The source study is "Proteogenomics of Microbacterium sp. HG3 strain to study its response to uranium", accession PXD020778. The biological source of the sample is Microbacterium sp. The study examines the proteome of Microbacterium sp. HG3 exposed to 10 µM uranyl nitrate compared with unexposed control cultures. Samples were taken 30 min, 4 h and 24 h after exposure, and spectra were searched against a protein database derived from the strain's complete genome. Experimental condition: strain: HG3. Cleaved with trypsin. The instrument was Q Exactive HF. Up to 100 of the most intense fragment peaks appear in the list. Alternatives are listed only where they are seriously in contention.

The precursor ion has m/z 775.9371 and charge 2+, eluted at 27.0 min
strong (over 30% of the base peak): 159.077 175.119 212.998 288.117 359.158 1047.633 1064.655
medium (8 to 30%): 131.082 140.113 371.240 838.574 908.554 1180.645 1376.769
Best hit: SAEAQPEVIVRPVR (prob. 0.99)
Mods: none | Calculated monoisotopic mass: 1549.8576 Da | Matched intensity: 89% | Bonds covered: 7 of 13 | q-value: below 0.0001 | Neutral mass: 1549.860 Da
Marked peaks: y(1) = 175.119, y(3) = 371.240, y(7) = 838.574, y(9) = 1064.655, b(2) = 159.077, b(3) = 288.117, b(4) = 359.158, b(11) = 1180.645, b(13) = 1376.769, y(9)-NH3 = 1047.633, a(2) = 131.082